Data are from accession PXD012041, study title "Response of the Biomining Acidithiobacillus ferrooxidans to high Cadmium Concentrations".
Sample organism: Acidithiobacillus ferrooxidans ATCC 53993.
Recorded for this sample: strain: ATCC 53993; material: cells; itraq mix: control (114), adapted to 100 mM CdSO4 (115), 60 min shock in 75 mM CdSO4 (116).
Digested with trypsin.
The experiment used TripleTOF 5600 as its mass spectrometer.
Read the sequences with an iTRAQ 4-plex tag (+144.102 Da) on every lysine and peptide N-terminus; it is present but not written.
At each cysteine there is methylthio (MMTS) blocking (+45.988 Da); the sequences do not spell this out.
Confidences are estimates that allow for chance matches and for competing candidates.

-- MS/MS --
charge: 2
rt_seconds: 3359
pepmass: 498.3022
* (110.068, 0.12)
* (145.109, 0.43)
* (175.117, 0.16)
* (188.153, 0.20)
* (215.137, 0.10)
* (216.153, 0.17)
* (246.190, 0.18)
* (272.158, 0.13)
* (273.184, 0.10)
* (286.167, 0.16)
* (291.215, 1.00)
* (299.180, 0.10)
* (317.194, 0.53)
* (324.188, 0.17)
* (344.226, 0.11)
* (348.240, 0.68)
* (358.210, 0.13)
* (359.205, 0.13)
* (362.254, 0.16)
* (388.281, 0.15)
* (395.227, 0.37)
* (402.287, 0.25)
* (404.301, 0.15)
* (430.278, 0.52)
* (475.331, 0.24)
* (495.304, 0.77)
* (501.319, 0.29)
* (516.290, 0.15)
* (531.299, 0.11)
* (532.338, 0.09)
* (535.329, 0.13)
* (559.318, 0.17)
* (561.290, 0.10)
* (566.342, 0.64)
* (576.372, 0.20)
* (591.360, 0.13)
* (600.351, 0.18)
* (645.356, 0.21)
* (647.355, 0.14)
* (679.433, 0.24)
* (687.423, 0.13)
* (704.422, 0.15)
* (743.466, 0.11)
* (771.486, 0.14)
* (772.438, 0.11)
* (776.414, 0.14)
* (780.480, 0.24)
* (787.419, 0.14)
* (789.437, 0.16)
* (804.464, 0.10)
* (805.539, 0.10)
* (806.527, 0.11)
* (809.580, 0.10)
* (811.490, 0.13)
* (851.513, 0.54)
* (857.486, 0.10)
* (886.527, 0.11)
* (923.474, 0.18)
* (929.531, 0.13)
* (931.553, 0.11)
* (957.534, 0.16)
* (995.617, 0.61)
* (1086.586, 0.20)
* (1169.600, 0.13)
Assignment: ATIAFGK 99%
Mods: only the fixed ones
Theoretical neutral mass: 994.6055 Da
Matched intensity: 46%
Cleavages seen: 6 of 6
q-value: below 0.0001
Observed mass: 994.590 Da
Labelled peaks: 145.109 is intact tag, 188.153 is a(1), 291.215 is y(1), 299.180 is b(2)-H2O, 317.194 is b(2), 348.240 is y(2), 402.287 is a(3), 430.278 is b(3), 495.304 is y(3), 501.319 is b(4), 566.342 is y(4), 679.433 is y(5), 780.480 is y(6), 995.617 is precursor